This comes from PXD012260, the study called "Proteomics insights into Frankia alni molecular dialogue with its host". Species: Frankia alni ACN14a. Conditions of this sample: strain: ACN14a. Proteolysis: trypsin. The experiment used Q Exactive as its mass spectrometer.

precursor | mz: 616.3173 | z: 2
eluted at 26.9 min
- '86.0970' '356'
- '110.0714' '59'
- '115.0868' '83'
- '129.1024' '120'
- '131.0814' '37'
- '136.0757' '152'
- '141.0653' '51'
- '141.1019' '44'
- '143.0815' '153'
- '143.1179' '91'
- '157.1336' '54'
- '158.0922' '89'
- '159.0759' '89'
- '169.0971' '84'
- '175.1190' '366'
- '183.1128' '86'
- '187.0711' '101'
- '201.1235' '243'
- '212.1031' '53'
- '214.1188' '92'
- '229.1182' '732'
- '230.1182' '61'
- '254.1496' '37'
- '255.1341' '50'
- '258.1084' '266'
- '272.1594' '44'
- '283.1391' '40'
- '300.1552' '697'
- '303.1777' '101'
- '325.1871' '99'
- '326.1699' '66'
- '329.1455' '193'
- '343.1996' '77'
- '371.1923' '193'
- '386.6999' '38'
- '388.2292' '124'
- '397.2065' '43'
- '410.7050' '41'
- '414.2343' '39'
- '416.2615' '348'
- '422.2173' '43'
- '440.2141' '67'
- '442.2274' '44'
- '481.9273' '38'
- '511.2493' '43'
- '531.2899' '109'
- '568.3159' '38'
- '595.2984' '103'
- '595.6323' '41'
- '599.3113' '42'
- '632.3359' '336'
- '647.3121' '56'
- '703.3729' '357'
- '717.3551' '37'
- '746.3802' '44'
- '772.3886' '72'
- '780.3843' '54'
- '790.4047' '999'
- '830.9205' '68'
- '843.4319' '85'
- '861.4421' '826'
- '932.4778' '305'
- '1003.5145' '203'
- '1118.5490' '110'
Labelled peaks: y8 790.4047; y9 861.4421; b2 229.1182; b3 300.1552; y1 175.1190; y7 703.3729; imm. L/I 86.0970; y4 416.2615; y6 632.3359; y10 932.4778; internal-DAA 258.1084; a2 201.1235; y11 1003.5145; internal-DAAA 329.1455; b4 371.1923; internal-AA 143.0815; y12 1118.5490; y5 531.2899; internal-DA 187.0711; internal-AAA 214.1188; y1-NH3 158.0922; internal-AS 159.0759; y9-H2O 843.4319; internal-AA-CO 115.0868; a4 343.1996; y8-H2O 772.3886; internal-AS-H2O 141.0653; a3 272.1594; b5 442.2274; b6-H2O 511.2493; y9-H2O(2+) 422.2173; a5 414.2343; y8-H2O(2+) 386.6999; internal-AS-CO 131.0814
Best candidate: LDAAASATDAAVR
Confidence: 0.99
Alternative assignments: none close
Precursor mass error: -0.3 ppm
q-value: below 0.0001
Protein: NADH dehydrogenase (FRAAL6227, Q0RCH4)
Position in protein: 149-161
Precursor neutral mass: 1230.620 Da
Order not fixed by the main ion series: A10-V12